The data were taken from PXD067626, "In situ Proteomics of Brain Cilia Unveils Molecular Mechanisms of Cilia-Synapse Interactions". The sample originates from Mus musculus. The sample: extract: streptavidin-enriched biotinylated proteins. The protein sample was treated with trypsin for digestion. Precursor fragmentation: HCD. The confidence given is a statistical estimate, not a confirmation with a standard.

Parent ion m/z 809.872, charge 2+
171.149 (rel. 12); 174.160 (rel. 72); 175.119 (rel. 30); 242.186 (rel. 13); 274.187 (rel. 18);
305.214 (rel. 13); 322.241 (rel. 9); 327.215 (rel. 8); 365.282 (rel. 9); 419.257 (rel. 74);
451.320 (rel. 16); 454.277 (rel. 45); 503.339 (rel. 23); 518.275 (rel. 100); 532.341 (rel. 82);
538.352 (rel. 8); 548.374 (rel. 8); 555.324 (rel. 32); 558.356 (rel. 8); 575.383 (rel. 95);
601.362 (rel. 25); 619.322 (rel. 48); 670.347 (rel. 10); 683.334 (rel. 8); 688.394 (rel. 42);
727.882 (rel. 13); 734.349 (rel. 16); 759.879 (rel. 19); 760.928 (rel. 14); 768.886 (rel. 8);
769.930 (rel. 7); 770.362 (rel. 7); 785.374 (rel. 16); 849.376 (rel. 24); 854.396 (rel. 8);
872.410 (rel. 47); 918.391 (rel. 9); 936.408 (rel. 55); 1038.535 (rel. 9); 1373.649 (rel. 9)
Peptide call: [TMTpro]-NLC[Trioxidation]SDDTPM[Oxidation]VR, probability 0.90
Formula: C57[13C]7H108N16[15N]2O26S2; Bonds covered: 9 of 10; Order taken from the database: P8-M9
Assignments: 518.275 -> y(4), 532.341 -> b(2), 419.257 -> b(1), 936.408 -> y(8), 619.322 -> y(5), 872.410 -> y(8)-64, 454.277 -> y(4)-64, 555.324 -> y(5)-64, 175.119 -> y(1), 849.376 -> y(7), 274.187 -> y(2), 785.374 -> y(7)-64, 734.349 -> y(6), 305.214 -> cleaved tag, 670.347 -> y(6)-64, 918.391 -> y(8)-18, 683.334 -> b(3), 770.362 -> b(4)